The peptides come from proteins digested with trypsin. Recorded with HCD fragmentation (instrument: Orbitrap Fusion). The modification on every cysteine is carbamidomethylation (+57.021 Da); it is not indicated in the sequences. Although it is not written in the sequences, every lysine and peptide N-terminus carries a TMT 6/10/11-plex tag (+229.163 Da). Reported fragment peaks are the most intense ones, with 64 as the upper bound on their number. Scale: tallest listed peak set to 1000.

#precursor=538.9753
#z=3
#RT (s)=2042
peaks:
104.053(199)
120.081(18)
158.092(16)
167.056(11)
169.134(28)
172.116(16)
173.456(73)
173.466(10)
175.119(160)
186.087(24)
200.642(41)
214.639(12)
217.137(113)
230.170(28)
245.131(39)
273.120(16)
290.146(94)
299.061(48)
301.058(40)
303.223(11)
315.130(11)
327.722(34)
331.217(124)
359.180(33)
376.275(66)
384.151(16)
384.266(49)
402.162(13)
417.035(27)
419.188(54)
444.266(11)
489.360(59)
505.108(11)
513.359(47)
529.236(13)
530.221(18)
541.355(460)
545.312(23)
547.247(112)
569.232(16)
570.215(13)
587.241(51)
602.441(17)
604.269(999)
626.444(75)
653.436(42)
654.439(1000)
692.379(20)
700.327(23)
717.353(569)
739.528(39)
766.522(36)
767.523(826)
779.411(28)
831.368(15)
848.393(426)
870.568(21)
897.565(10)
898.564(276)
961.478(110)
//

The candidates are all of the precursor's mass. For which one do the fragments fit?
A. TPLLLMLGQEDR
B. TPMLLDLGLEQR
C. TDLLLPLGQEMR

A: TPLLLMLGQEDR. Matching b and y ions: 14 for A, 3 for B and 2 for C.

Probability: 99%
Ion assignments:
104.053,imm M
158.092,y1-NH3
175.119,y1
186.087,int GQ
217.137,int LM-CO
230.170,cleaved tag
245.131,int LM
273.120,y2-NH3
290.146,y2
303.223,a1
315.130,int GQE
331.217,b1
359.180,y6^2+
402.162,y3-NH3
419.188,y3
513.359,a3
529.236,y4-H2O
530.221,y4-NH3
541.355,b3
547.247,y4
587.241,y5-NH3
604.269,y5
626.444,a4
654.439,b4
700.327,y6-NH3
717.353,y6
739.528,a5
767.523,b5
831.368,y7-NH3
848.393,y7
870.568,a6
898.564,b6
961.478,y8